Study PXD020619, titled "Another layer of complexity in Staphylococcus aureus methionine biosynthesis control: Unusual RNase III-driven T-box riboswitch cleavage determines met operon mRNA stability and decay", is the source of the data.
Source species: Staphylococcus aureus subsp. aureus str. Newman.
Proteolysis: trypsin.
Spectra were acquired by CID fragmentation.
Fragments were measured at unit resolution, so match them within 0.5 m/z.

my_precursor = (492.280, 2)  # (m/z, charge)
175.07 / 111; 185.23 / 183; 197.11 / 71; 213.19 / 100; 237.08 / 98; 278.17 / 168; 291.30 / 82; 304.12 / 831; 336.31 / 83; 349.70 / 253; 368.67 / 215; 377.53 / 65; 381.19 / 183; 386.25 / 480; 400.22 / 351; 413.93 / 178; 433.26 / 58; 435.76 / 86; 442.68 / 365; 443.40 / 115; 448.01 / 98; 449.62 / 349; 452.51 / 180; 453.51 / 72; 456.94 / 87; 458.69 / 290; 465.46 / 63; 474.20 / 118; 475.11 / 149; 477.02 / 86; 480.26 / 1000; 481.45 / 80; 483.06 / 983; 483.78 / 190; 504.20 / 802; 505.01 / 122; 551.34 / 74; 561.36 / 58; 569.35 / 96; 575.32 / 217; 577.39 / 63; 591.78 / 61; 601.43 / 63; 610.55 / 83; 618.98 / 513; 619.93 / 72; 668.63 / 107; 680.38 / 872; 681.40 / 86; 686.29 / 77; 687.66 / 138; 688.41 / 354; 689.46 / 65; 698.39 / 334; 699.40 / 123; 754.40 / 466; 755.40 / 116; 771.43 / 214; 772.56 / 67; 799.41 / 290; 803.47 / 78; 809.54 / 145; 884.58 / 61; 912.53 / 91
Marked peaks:
185.23 → y1 +R[Label:13C(6)15N(4)]
480.26 → y3 +R[Label:13C(6)15N(4)]E
291.30 → y4^2+ +T
680.38 → y5 +V
884.58 → y7 +FG
442.68 → y7^2+
304.12 → b3 +VFG
504.20 → b5 +VT
799.41 → b7 +R[Label:13C(6)15N(4)]E
400.22 → b7^2+
771.43 → a7
483.06 → parent-H2O^2+
481.45 → y3 13C
505.01 → b5 13C
681.40 → y5 13C
Proposed peptide: VFGVTR[Label:13C(6)15N(4)]ER[Label:13C(6)15N(4)]
Confidence: leaning, 80%
Also possible: other (doubtful, 20%)